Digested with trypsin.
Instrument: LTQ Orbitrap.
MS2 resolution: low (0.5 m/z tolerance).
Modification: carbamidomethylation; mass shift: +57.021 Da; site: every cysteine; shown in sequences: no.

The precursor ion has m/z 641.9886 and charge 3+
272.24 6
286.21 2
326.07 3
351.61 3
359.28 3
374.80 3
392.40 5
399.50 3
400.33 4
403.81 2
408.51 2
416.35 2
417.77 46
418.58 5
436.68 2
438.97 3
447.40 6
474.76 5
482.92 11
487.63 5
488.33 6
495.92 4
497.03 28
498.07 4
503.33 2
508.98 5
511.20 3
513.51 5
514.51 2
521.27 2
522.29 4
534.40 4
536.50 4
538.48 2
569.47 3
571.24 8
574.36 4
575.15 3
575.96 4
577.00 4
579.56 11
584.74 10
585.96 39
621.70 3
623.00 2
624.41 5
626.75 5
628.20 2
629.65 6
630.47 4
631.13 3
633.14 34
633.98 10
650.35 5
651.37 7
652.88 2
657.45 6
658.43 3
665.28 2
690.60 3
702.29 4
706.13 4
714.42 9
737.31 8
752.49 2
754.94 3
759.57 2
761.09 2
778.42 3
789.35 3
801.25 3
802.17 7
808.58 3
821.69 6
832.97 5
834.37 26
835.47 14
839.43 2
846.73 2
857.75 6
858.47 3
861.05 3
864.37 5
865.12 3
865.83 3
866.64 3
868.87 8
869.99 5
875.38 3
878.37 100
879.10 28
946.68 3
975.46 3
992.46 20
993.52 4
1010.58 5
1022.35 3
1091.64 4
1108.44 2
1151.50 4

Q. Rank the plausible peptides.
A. VS[Phospho]GGAGRPAASVPSHLQPR
Assignment confidence: very high, 98%
Other possibilities: none found

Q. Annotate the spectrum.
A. y5-17 = 633.14, b12-98^2 = 497.03, y7 = 834.37, b12-98 = 992.46, y7 isotope = 835.47, y5-17 isotope = 633.98, y6 = 737.31, y2 = 272.24, b11-98^2 = 447.40, b15-98^2 = 657.45, y5 = 650.35, b12-98 isotope = 993.52, y10 = 1091.64, b7 = 665.28, b10-98^2 = 403.81

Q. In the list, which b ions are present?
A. b7.

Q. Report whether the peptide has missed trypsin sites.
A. No site was missed.

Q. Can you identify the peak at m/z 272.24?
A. mz=272.24; ion=y2; description=the last 2 residues (PR), charge 1+

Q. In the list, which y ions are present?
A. y2, y5, y6, y7 and y10.